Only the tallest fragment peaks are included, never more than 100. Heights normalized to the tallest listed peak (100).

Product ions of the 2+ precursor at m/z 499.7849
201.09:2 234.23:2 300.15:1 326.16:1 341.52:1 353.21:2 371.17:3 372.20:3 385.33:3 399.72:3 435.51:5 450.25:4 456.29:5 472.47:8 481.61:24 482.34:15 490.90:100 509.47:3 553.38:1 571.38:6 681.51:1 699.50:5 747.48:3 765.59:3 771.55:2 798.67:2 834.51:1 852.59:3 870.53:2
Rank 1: EAVKVTHSK (0.99)
Mods: none | Formula: C43H75N13O14 | Precursor error: -0.4 ppm | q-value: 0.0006 | Taxon: Staphylococcus aureus | Observed mass: 997.555 Da
Annotated peaks: 234.23: y2, 371.17: y3, 472.47: y4, 571.38: y5, 699.50: y6, 435.51: y8++, 765.59: b7, 681.51: y6-H2O, 509.47: b5-H2O, 747.48: b7-H2O, 834.51: b8-H2O, 490.90: p-H2O++

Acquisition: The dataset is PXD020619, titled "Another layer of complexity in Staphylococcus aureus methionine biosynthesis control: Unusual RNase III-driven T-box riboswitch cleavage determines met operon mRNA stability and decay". The sample derives from Staphylococcus aureus subsp. aureus str. Newman. Experimental condition: strain: Newman; material: cells; medium: chemically defined medium without methionine; treatment: methionine addition after methionine deprivation; dose: 10 mM methionine. Digest: trypsin. Fragment tolerance: 0.5 m/z.